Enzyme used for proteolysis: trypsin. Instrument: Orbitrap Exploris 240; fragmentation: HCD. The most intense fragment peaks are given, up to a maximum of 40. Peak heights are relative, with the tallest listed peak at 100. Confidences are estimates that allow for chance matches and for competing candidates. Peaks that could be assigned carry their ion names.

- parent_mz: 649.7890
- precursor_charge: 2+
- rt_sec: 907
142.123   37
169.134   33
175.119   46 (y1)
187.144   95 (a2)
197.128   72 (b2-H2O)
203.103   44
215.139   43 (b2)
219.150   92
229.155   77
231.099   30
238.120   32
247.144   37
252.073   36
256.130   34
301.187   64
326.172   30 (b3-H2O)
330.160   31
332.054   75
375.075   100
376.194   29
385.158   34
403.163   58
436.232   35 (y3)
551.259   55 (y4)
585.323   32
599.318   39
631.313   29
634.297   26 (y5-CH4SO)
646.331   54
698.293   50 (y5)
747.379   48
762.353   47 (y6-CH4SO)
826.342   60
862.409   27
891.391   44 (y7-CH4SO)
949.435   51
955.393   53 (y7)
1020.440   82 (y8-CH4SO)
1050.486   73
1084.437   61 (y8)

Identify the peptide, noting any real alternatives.
LTEEQM(ox)DNFR
Match probability: 0.99
Also possible: nothing close

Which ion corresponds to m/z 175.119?
At m/z 175.119: y1, corresponding to the last residue (R), charge 1+.

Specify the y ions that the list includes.
y1, y3, y4, y5, y7 and y8.

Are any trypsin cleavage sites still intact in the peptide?
Zero.